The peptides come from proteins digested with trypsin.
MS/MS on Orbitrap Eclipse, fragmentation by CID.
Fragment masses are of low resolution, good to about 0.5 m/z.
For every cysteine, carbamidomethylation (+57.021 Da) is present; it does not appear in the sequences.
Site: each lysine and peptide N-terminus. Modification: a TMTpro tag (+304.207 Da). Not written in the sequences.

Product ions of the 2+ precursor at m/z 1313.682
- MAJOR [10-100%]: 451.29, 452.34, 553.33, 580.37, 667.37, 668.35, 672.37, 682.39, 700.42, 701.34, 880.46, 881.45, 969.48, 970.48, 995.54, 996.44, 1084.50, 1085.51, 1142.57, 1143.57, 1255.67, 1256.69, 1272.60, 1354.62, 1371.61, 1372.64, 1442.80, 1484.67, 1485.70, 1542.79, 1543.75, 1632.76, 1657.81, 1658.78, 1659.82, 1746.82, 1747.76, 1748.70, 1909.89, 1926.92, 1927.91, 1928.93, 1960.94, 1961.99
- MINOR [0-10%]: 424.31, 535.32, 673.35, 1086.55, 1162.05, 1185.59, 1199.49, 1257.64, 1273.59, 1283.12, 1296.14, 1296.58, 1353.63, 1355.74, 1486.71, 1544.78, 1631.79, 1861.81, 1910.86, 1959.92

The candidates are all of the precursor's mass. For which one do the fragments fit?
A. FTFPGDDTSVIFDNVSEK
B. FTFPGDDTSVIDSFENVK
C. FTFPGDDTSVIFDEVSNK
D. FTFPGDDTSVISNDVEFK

The answer is FTFPGDDTSVIFDNVSEK, option A. Totals of matched b and y ions: 23 for A, 16 for B, 20 for C and 16 for D.

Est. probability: 99%
Identified fragments: y1+ 451.29; y2+ 580.37; y3+ 667.37; y5+ 880.46; y6+ 995.54; y7+ 1142.57; y8+ 1255.67; y11+ 1542.79; y12+ 1657.81; y15+ 1926.92; b1+ 452.34; b2+ 553.33; b3+ 700.42; b6+ 969.48; b7+ 1084.50; b8+ 1185.59; b9+ 1272.60; b10+ 1371.61; b11+ 1484.67; b12+ 1631.79; b13+ 1746.82; b15+ 1959.92; y15-NH3+ 1909.89; b2-H2O+ 535.32; b3-H2O+ 682.39; b10-H2O+ 1353.63; a1+ 424.31; a3+ 672.37; y9+ or b10-NH3+ 1354.62; y3+ iso1 668.35; b3+ iso1 701.34; y5+ iso1 881.45; y6+ iso1 996.44; y7+ iso1 1143.57; b9+ iso1 1273.59; y15-NH3+ iso1 1910.86